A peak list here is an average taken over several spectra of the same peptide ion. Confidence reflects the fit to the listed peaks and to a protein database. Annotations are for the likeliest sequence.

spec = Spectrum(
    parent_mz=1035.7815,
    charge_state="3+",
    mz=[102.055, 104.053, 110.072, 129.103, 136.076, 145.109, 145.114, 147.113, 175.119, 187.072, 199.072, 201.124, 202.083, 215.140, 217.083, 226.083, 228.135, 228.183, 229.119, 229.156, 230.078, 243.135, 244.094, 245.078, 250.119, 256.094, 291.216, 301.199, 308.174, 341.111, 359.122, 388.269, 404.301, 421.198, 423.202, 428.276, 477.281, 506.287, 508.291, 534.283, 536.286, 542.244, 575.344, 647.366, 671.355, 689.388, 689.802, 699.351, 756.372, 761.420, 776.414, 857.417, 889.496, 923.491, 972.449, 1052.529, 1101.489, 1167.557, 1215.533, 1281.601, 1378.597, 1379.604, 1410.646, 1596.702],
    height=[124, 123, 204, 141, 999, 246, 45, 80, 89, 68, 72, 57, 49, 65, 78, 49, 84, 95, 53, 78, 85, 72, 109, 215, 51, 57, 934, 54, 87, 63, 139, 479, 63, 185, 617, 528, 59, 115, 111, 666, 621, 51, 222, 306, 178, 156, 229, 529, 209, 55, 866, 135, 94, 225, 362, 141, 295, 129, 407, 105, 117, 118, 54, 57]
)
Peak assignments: 102.06: imm E, 104.05: imm M, 110.07: imm H, 136.08: imm Y, 145.11: tag ion, 187.07: int AD, 199.07: int TD-H2O, 201.12: int DL-CO, 202.08: int SN, 217.08: int TD, 226.08: int EN-H2O, 229.12: int DL, 230.08: int ND, 244.09: int EN, 245.08: int DE, 291.22: y1, 308.17: b1, 341.11: int DEN-H2O, 359.12: int DEN, 423.20: b2, 428.28: y2, 508.29: a3, 536.29: b3, 575.34: y3, 671.36: a4, 689.39: y4, 699.35: b4, 756.37: b5, 776.41: y5, 857.42: b6, 923.49: y6, 972.45: b7, 1052.53: y7, 1101.49: b8, 1167.56: y8, 1215.53: b9, 1281.60: y9, 1378.60: b10, 1379.60: b10 iso1, 1410.65: y10, 1596.70: y12
Candidate peptides:
- [iTRAQ4plex]-YDLYGTDENYMADENDEFSNFHK[iTRAQ4plex] - very high
Formula: C131[13C]6H189N31[15N]2O48S
Monoisotopic mass: 3104.3225 Da

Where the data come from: Source species: Plasmodium falciparum. The fragments were produced by HCD.